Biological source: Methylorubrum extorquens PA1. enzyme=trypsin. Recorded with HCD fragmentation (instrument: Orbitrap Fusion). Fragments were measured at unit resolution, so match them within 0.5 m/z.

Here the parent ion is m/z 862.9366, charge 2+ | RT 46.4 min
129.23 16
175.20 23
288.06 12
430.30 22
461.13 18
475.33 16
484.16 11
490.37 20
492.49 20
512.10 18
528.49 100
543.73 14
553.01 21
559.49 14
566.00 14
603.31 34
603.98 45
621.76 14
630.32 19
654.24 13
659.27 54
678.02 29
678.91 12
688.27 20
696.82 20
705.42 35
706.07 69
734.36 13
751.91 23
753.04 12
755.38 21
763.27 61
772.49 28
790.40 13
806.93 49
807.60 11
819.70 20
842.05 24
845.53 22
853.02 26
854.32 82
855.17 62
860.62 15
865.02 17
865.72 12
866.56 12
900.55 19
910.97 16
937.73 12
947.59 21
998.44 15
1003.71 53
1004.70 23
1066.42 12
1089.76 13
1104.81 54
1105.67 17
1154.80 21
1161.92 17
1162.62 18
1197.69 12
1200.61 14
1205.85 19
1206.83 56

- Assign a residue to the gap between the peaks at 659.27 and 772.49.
  Taking the difference yields 113.22, in agreement with leucine or isoleucine (L/I), residue mass 113.08.

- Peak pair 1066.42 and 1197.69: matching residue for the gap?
  The interval measures 131.27 and matches methionine (M), residue mass 131.04.

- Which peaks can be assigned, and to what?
  175.20 = y1, 528.49 = y4, 659.27 = y5, 772.49 = y6, 1003.71 = y9, 1104.81 = y10, 553.01 = y10²⁺, 1205.85 = y11, 705.42 = y13²⁺, 763.27 = y14²⁺, 1066.42 = b11, 1197.69 = b12, 288.06 = a3, 492.49 = a5, 603.31 = b6-H2O or y11²⁺, 854.32 = precursor-H2O²⁺, 1004.70 = y9 iso1, 1105.67 = y10 iso1

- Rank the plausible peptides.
  LSDGFTTGSSIMPQKR
Confidence: very strong

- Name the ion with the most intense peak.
  Assignment for m/z 528.49: y4, i.e. the last 4 residues (PQKR), charge 1+.

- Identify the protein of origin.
  Argininosuccinate lyase (argH, A9W714), residues 270 to 285.

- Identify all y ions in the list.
  y1, y4, y5, y6, y9, y10, y11, y13 and y14.

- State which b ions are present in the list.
  b11 and b12.